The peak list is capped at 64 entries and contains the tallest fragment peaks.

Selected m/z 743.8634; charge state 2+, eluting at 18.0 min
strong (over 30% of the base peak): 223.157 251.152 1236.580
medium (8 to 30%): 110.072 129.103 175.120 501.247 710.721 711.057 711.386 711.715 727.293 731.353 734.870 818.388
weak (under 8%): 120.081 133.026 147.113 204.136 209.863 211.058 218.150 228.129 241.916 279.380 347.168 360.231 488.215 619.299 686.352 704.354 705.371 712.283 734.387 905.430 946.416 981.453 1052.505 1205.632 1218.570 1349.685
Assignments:
147.113: y1 +K
204.136: y2 +G
731.353: y7
818.388: y8 +S
981.453: y9 +Y
1052.505: y10 +A
1236.580: y12 +PS
251.152: b2 +HL
129.103: y1-H2O
1218.570: y12-H2O
223.157: a2
734.870: p-H2O(2+)
110.072: immonium H
Peptide: HLPSAYSPDDLSGK
Conf.: very likely, 90%
Chemical formula: C65H99N17O23
Calculated monoisotopic mass: 1485.7100 Da
Share of listed intensity explained: 64%
Cleavages seen: 7 of 13
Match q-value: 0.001
From protein: Glycogen synthase (glgA, A0A4P6HKG6)
Protein positions: 269-282
Order taken from the database: H1-L2, P3-S4, P8-S12

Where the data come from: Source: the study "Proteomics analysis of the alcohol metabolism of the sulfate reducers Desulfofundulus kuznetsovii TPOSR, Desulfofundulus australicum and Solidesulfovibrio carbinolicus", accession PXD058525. Recorded for this sample: material: cells; genotype: wild type; treatment: electron donor: ethanol; dose: 20 mM; medium: sulfate basal medium with cobalt and vitamin B12; time: mid-exponential phase. Digestion: trypsin. MS2 spectra: HCD, acquired on Orbitrap Exploris 480.